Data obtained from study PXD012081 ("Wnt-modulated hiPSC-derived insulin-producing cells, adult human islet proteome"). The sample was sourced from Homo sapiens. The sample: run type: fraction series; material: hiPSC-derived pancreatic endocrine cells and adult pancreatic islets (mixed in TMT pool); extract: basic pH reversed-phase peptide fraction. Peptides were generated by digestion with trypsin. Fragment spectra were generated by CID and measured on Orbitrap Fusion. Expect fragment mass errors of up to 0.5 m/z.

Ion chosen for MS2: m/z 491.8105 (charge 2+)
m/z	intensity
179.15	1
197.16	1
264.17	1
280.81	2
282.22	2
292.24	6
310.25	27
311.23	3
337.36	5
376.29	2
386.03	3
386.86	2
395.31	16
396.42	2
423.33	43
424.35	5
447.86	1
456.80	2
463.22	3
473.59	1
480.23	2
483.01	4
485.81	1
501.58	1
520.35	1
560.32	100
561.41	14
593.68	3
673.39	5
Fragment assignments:
- 376.29: y1
- 463.22: y2
- 560.32: y3
- 673.39: y4
- 337.36: y4 2+
- 386.03: y5 2+
- 310.25: b3
- 423.33: b4
- 292.24: b3-H2O
- 395.31: a4
- 483.01: prec-H2O 2+
- 424.35: b4 M+1
- 561.41: y3 M+1
Peptide call: [Acetyl]-GLPLPSK[TMT6plex]
Est. probability: 98%
Modified residues: acetylation on the N-terminus and a TMT 6/10/11-plex tag on K7
Molecular formula: C43[13C]4H80N9[15N]O12
Calculated mass: 981.6062 Da
Explained intensity: 90%
Backbone bonds with an ion: 5 of 6
Source protein: Isoform 3 of Zinc finger protein 17 (ZNF17, P17021-3)
Organism: Homo sapiens
Residues whose order the peaks leave open: G1-L2